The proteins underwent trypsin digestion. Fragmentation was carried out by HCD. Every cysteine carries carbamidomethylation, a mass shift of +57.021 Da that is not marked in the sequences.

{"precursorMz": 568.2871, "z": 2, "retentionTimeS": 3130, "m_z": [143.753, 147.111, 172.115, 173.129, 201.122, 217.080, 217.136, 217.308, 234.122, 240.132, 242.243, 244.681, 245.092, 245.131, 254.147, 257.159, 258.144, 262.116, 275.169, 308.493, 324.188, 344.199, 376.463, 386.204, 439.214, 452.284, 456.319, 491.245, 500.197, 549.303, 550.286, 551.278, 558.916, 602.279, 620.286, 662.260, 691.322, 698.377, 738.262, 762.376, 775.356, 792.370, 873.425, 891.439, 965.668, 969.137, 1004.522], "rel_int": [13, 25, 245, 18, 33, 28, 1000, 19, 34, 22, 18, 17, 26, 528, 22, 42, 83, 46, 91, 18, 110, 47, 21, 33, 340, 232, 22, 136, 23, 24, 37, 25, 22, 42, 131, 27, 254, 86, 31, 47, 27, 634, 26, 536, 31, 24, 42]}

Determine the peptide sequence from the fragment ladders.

The neutral mass is 1134.560 Da for the 2+ precursor at m/z 568.2871.

y ions, from the C-terminus, starting at water plus a proton (19.018):
y1 147.111: +128.093 = K
y2 275.169: +128.058 = Q
y4 491.245: +216.076 = a gap (could be D + T, or E + S, in either order)
y5 620.286: +129.041 = E
y6 691.322: +71.036 = A
y7 792.370: +101.048 = T
y8 891.439: +99.069 = V
y9 1004.522: +113.083 = L/I
From the end of the y ladder to the whole peptide (MH+): 131.04 = M

b ions in order from the N-terminus, measured from a proton (1.007):
b2 245.131: +244.124 = a gap (could be F + P, or L/I + M, in either order)
b3 344.199: +99.068 = V

Sequence with mass gaps: MLVTAE[216.076 Da]QK. Leu and Ile weigh the same, so both are written L.

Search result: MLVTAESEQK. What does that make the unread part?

- SE: calculated 216.075, observed 216.076
Peptide mass: 1134.559 Da (calculated).

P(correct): 0.99
Peak labels: {"y1": 147.111, "int. VT-CO": 173.129, "int. VT": 201.122, "int. ES": 217.080, "a2": 217.136, "b2": 245.131, "y2-H2O": 257.159, "y2-NH3": 258.144, "y2": 275.169, "b3": 344.199, "y3-H2O": 386.204, "y4": 491.245, "y5-H2O": 602.279, "y5": 620.286, "y6": 691.322, "y7": 792.370, "y8-H2O": 873.425, "y8": 891.439, "y9": 1004.522}